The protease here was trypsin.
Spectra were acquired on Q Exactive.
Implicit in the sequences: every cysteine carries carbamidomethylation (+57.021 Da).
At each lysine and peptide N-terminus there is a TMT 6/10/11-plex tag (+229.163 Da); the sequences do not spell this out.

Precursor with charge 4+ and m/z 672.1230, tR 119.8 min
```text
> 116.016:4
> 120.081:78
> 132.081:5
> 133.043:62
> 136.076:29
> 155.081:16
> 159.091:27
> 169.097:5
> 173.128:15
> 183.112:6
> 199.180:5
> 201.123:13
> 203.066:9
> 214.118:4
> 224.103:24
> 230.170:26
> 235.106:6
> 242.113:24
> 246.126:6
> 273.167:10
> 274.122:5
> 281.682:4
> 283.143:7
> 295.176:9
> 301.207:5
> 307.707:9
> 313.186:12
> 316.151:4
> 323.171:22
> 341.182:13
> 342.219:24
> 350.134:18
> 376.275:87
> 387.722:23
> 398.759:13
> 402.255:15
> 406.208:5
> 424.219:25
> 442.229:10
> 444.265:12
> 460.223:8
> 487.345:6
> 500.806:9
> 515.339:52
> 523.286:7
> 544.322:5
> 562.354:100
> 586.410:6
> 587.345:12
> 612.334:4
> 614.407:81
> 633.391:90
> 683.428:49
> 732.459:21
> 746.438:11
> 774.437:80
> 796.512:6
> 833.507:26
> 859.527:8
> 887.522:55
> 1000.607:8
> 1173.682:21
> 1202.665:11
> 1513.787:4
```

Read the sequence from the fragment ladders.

The neutral mass is 2684.463 Da for the 4+ precursor at m/z 672.1230.

Take water plus a proton (19.018) as the start and read the y series from the C-terminus:
y1 376.275: +357.257 = K(+229.16)
y2 562.354: +186.079 = W
y3 633.391: +71.037 = A
y4 732.459: +99.068 = V
y5 833.507: +101.048 = T
y? 1173.682: +340.175 = a stretch of undetermined residues
Final y -> MH+: 1511.79 = a stretch of undetermined residues

b series from the N-terminal end, starting value H+ (1.007):
b1 301.207: +300.200 = A with the terminal +229.16
b2 402.255: +101.048 = T
b3 515.339: +113.084 = L/I
b4 614.407: +99.068 = V
b5 774.437: +160.030 = C(+57.02)
b6 887.522: +113.085 = L/I
b7 1000.607: +113.085 = L/I
b9 1202.665: +202.058 = maybe A + M, or D + S; order not shown

Given the precursor mass, the b ion at 1202.665 and the y ion at 1173.682 break bonds that are 310.13 apart: maybe F + Y; order not shown

The steps fix ATLVCLL[202.058 Da][310.13 Da][340.175 Da]TVAWK, where a mass stands for residues that they leave open. L stands for leucine or isoleucine, which have the same mass.

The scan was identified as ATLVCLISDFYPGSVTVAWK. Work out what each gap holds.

- SD: calculated 202.059, observed 202.058
- FY: calculated 310.132, observed 310.13
- PGSV: calculated 340.175, observed 340.175
Peptide mass: 2684.465 Da (calculated).

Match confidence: high
Peak annotations:
y(1)	376.28
y(2)	562.35
y(2)^2	281.68
y(3)	633.39
y(4)	732.46
y(5)	833.51
y(9)	1173.68
y(9)^2	587.35
b(1)	301.21
b(2)	402.26
b(3)	515.34
b(4)	614.41
b(5)	774.44
b(6)	887.52
b(7)	1000.61
b(9)	1202.67
y(2)-17^2	273.17
a(3)	487.35
a(4)	586.41
a(5)	746.44
a(6)	859.53
internal PG	155.08
internal IS-28	173.13
internal IS-18	183.11
internal IS	201.12
internal SD	203.07
internal PGS-18	224.10
internal PGS	242.11
internal CL-28	246.13
internal CL	274.12
internal ISD	316.15
internal PGSV	341.18
internal SDF	350.13
internal PGSVT	442.23
imm F	120.08
imm C(cam)	133.04
imm Y	136.08
imm W	159.09
intact tag	230.17